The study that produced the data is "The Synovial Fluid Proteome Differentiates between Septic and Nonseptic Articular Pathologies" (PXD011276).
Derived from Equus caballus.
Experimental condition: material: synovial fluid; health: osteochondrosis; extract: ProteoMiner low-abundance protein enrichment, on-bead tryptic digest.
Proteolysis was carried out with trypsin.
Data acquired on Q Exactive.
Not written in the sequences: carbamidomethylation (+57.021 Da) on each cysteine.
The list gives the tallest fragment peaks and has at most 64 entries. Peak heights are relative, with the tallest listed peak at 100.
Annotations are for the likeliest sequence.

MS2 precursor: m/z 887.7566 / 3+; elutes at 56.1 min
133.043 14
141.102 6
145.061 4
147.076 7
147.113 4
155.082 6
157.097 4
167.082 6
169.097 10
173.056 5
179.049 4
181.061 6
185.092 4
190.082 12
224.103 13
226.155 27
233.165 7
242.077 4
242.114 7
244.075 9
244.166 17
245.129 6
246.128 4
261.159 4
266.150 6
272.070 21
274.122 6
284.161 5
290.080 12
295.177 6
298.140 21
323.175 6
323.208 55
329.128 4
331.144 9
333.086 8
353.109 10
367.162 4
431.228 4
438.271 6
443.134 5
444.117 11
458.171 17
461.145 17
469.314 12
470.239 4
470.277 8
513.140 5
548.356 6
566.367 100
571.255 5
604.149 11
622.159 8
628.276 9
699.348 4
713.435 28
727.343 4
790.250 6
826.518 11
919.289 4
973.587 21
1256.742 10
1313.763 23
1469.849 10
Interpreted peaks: 147.113 -> y1 +K | 244.166 -> y2 +P | 469.314 -> y4 +PK | 566.367 -> y5 +P | 713.435 -> y6 +F | 826.518 -> y7 +I | 973.587 -> y8 +F | 1256.742 -> y11 +PSV | 1313.763 -> y12 +G | 1469.849 -> y14 +GV | 290.080 -> b2 +EC | 622.159 -> b5 +N[Deamidated]GC | 790.250 -> b7 +PA | 919.289 -> b8 +E | 226.155 -> y2-H2O | 272.070 -> b2-H2O | 444.117 -> b4-H2O | 604.149 -> b5-H2O | 141.102 -> internal-PA-CO | 145.061 -> internal-N[Deamidated]G-CO | 155.082 -> internal-GP | 157.097 -> internal-GV | 167.082 -> internal-PS-H2O | 169.097 -> internal-PA | 173.056 -> internal-N[Deamidated]G | 185.092 -> internal-PS | 224.103 -> internal-GPS-H2O | 233.165 -> internal-FI-CO | 242.114 -> internal-GPS | 245.129 -> internal-FP | 246.128 -> internal-CL-CO | 261.159 -> internal-FI | 266.150 -> internal-PSV-H2O | 274.122 -> internal-CL | 284.161 -> internal-PSV | 298.140 -> internal-PAE | 323.208 -> internal-PPK | 329.128 -> internal-CPA | 331.144 -> internal-CLG | 333.086 -> internal-CN[Deamidated]G | 431.228 -> internal-PSVF | 458.171 -> internal-CPAE | 470.277 -> internal-FPPK | 571.255 -> internal-PAECL | 628.276 -> internal-PAECLG | 133.043 -> immonium C(cam)
Plausible peptides:
#1 ECN[Deamidated]GCPAECLGVGPSVFIFPPKPK, probable
Modifications: deamidation on N3
Calculated monoisotopic mass: 2660.2437 Da
Error: +1.6 ppm
Species: Equus caballus
Observed mass: 2660.248 Da